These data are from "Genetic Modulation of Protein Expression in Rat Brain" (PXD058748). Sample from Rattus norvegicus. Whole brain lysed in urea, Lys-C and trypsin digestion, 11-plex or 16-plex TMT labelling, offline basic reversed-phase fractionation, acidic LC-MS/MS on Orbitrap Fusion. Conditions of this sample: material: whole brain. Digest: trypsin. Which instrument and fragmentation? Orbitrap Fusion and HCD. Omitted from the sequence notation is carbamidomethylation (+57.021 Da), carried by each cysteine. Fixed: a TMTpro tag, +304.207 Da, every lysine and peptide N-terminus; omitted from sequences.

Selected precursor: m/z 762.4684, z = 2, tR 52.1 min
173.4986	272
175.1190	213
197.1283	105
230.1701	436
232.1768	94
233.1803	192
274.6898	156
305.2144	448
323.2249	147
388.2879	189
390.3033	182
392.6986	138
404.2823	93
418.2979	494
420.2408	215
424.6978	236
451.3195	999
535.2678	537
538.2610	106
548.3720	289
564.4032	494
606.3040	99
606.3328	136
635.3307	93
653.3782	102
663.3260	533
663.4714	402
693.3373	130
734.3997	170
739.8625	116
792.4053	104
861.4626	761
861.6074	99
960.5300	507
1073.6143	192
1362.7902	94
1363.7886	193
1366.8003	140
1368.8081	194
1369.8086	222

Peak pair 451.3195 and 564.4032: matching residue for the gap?
The step is 113.0837; leucine or isoleucine (L/I) has residue mass 113.0841 and matches it.

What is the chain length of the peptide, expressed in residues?
Residue count: 8.

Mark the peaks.
tag ion 305.2144; b_1 420.2408; y_1 451.3195; b_2 535.2678; y_2 564.4032; a_3 635.3307; b_3 663.3260; y_3 663.4714; b_5 861.4626; y_5 861.6074; b_6 960.5300; b_7 1073.6143

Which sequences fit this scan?
DDQVVVIK 0.99

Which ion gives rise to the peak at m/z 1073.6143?
The peak at m/z 1073.6143 is the ion b_7, which here means the first 7 residues (DDQVVVI), charge 1+.

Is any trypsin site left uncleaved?
No, none.